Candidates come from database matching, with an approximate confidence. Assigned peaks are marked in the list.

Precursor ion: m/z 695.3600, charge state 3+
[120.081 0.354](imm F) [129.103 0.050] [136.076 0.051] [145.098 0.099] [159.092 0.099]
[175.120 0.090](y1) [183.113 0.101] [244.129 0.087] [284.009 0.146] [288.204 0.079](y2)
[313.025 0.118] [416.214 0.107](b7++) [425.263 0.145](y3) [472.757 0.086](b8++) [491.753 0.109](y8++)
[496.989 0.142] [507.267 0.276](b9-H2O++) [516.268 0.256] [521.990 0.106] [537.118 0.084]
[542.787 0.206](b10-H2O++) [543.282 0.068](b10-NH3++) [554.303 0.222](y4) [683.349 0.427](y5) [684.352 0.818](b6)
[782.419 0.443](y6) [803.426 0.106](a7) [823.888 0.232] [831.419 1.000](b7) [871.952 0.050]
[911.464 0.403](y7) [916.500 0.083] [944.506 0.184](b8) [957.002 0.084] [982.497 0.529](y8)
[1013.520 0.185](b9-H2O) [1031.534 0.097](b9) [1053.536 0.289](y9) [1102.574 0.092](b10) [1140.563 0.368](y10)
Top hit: [Acetyl]-MSRVPAFLSAAEVEEHLR (confidence 0.99)
Chemical formula: C91H146N26O28S
Calculated mass: 2083.0521 Da
Share of listed intensity explained: 79%
Cleavages seen: 12 of 17
Protein: Ketimine reductase mu-crystallin (CRYM, Q14894)
Protein positions: 1-18
Protein's organism: Homo sapiens
Precursor neutral mass: 2083.058 Da

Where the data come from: The sample was obtained from Homo sapiens. Digested with trypsin. The method of fragmentation was HCD.